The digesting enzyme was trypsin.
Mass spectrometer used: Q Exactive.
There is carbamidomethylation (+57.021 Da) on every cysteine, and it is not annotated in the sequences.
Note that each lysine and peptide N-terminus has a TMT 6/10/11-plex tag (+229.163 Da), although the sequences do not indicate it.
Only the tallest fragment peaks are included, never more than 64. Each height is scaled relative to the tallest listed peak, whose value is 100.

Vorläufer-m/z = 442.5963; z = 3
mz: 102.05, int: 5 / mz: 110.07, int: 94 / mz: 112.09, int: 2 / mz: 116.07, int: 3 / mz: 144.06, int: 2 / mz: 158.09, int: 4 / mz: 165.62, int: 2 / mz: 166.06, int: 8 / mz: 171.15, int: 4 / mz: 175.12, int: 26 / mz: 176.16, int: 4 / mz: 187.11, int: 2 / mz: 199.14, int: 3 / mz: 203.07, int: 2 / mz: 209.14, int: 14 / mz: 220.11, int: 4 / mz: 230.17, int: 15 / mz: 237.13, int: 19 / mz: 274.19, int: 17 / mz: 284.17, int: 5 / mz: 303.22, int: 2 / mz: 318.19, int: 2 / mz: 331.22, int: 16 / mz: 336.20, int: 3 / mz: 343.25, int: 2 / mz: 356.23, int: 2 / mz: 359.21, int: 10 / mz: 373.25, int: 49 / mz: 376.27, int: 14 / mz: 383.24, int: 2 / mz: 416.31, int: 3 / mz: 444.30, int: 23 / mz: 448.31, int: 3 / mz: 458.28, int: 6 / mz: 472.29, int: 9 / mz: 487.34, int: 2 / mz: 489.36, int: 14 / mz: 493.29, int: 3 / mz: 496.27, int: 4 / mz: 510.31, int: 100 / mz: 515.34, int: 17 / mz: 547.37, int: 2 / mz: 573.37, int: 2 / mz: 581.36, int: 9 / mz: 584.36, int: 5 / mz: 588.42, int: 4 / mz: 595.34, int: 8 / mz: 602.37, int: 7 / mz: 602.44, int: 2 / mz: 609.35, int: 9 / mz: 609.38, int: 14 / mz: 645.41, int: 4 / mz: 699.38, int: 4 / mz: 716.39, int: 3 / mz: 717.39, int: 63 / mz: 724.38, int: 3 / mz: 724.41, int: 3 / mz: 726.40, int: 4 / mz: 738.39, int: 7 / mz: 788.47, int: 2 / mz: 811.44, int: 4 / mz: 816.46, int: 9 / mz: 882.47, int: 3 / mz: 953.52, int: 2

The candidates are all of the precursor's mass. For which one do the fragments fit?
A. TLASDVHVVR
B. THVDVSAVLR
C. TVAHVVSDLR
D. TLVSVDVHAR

A, that is, TLASDVHVVR.

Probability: 0.99
Ions assigned:
y(1) 175.12
y(2) 274.19
y(3) 373.25
y(4) 510.31
y(5) 609.38
y(6) 724.41
y(7) 811.44
y(8) 882.47
b(1) 331.22
b(2) 444.30
b(3) 515.34
b(4) 602.37
b(5) 717.39
b(6) 816.46
b(7) 953.52
y(1)-NH3 158.09
y(3)-NH3 356.23
y(4)-NH3 493.29
b(4)-H2O 584.36
b(5)-H2O 699.38
a(1) 303.22
a(2) 416.31
a(3) 487.34
a(6) 788.47
int VV-CO 171.15
int VV 199.14
int SD 203.07
int VH-CO 209.14
int VH 237.13
int VHV 336.20
immonium H 110.07
immonium R-NH3 112.09
tag ion 230.17